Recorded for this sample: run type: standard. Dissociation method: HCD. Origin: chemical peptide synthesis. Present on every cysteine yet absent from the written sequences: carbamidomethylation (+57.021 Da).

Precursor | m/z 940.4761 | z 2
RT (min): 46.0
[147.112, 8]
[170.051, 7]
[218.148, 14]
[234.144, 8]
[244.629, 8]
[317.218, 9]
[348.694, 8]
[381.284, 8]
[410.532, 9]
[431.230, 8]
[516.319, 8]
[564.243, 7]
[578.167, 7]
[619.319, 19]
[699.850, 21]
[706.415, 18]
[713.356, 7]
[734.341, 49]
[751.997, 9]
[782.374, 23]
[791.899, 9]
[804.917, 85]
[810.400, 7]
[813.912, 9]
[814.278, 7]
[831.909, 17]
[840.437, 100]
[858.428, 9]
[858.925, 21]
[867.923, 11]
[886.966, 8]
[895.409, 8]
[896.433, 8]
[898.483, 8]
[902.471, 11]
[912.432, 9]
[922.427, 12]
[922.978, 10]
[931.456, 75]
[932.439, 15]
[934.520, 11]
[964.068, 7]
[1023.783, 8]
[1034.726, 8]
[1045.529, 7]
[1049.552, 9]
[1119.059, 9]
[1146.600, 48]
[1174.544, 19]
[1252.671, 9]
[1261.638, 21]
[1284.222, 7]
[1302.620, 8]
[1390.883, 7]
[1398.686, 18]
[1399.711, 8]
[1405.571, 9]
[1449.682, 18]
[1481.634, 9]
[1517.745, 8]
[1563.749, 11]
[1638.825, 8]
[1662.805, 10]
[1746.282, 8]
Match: AEAPLHDPDLDFLEVAK, 99%
Formula: C85H130N20O28
Theoretical neutral mass: 1878.9363 Da
Precursor error: +0.7 ppm
Cleavages seen: 11 of 16
Order not shown by the fragments: A1-E2, P4-L5, L10-D11, F12-E14
Annotation: {"y1": 147.112, "y2": 218.148, "y3": 317.218, "b6": 619.319, "y12++": 699.850, "y6": 706.415, "b7": 734.341, "b14++": 782.374, "y14++": 804.917, "b15++": 831.909, "y15++": 840.437, "b16-H2O++": 858.428, "y16-NH3++": 896.433, "precursor-H2O++": 931.456, "y8": 934.520, "y9": 1049.552, "y10": 1146.600, "b11": 1174.544, "y11": 1261.638, "y12": 1398.686, "b14": 1563.749, "b15": 1662.805}